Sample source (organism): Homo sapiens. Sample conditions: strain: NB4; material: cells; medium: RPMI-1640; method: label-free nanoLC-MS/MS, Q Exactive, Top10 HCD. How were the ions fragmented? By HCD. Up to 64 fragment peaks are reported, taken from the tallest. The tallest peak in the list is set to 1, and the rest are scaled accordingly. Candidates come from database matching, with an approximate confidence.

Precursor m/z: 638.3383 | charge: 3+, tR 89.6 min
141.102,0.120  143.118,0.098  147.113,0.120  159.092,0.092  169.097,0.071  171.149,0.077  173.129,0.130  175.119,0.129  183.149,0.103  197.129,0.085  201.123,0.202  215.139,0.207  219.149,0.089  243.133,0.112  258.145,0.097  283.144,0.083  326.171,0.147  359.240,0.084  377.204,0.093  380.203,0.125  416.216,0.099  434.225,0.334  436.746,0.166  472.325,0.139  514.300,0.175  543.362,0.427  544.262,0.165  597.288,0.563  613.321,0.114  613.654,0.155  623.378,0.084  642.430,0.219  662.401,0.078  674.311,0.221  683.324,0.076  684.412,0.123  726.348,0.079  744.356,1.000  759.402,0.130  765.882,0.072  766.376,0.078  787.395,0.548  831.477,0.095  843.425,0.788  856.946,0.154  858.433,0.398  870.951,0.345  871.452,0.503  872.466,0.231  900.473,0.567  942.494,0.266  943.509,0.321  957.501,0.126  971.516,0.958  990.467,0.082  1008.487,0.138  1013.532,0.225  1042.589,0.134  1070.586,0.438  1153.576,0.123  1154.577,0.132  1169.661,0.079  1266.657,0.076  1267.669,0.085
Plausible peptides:
- ISSDRDLLAVVFYGTEK - 99%
Modifications: none; Theoretical neutral mass: 1911.9942 Da; Error: -0.6 ppm; Bonds covered: 11 of 16; Species: Homo sapiens; Residues the ladder does not order: I1-S2, S3-D6, T15-E16
Explained peaks: 147.113 y1; 377.204 y3; 434.225 y4; 597.288 y5; 744.356 y6; 843.425 y7; 942.494 y8; 1013.532 y9; 856.946 y15(2+); 201.123 b2; 674.311 b6; 787.395 b7; 900.473 b8; 971.516 b9; 1070.586 b10; 1169.661 b11; 258.145 y2-H2O; 416.216 y4-H2O; 726.348 y6-H2O; 173.129 a2; 759.402 a7; 1042.589 a10